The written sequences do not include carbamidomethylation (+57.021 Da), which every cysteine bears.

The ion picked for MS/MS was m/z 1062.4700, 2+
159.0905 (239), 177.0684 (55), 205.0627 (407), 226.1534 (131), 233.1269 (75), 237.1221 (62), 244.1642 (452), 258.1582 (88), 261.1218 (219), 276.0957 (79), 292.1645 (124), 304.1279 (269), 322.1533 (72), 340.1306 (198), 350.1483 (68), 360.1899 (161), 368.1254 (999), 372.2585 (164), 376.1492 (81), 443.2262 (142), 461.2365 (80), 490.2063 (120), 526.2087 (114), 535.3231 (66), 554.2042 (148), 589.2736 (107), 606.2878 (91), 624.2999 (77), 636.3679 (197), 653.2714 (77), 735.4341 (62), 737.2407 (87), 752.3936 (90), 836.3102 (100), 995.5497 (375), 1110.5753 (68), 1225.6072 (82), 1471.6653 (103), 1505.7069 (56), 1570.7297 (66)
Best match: M(+15.99)GYWVDMDDPYVTYKPK (confidence 99%)
PTMs: oxidation on M1 | Formula: C98H138N20O29S2 | Mass error: -5.9 ppm | Bond coverage: 12 of 16 | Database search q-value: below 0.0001 | Source protein: Isoleucine--tRNA ligase (ileS, A5FM29) | Position in protein: 140-156 | Protein's organism: Flavobacterium johnsoniae | Observed mass: 2122.925 Da | Order taken from the database: M1-G2, D6-M7, P10-Y11, P16-K17
Matched peaks: y2 (244.16), y3 (372.26), y4 (535.32), y5 (636.37), y6 (735.43), y8 (995.55), y9 (1110.58), y10 (1225.61), y12 (1471.67), y13 (1570.73), b2 (205.06), b3 (368.13), b4 (554.20), b5 (653.27), y2-H2O (226.15), b3-CH4SO (304.13), b4-CH4SO (490.21), b5-CH4SO (589.27), a2 (177.07), a3 (340.13), a4 (526.21), int(PY-CO) (233.13), int(PY) (261.12), int(YK) (292.16), int(YW-CO) (322.15), int(YW) (350.15), int(PYV) (360.19), int(DPY) (376.15), int(PYVT) (461.24), int(PYVTY) (624.30), int(PYVTYK) (752.39), imm(W) (159.09)

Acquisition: Organism(s): Flavobacterium johnsoniae UW101. Sample details: strain: UW101; material: soluble fraction; extract: SDS-PAGE gel bands, trypsin digest. Enzyme: trypsin. Analysis was carried out on Orbitrap Fusion Lumos.